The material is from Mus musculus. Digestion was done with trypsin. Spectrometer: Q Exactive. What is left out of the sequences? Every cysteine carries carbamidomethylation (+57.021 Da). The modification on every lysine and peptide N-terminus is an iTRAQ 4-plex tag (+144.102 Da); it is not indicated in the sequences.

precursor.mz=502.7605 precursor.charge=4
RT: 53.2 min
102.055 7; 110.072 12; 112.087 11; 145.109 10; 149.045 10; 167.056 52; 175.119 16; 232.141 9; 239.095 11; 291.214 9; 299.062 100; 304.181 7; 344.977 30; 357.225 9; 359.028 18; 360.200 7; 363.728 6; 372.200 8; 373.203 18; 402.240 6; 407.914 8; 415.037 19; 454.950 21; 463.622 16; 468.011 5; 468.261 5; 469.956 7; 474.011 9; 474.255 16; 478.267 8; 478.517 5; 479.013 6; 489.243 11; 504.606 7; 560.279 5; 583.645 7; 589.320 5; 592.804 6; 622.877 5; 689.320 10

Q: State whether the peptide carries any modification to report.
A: Yes (phosphorylation on S14).

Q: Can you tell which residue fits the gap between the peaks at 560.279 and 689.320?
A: The interval measures 129.041 and matches glutamate (E), residue mass 129.043.

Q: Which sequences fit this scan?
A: SGAEAELRPEGRRS(ph)LR
Confidence: confident, 99%

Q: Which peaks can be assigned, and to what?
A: 102.06 -> imm E, 112.09 -> imm R-17, 145.11 -> whole tag, 175.12 -> y(1), 232.14 -> b(1), 357.23 -> y(3)-98, 360.20 -> b(3), 363.73 -> y(6)-98^2+, 478.27 -> p-98^4+, 478.52 -> p-98^4+ isotope, 489.24 -> b(4), 560.28 -> b(5), 592.80 -> b(10)^2+, 689.32 -> b(6)

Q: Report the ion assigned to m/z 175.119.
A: m/z 175.119 corresponds to y(1), i.e. the last residue (R), charge 1+.

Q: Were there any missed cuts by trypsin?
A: Yes, 2; the enzyme did not cut after R12 and R13.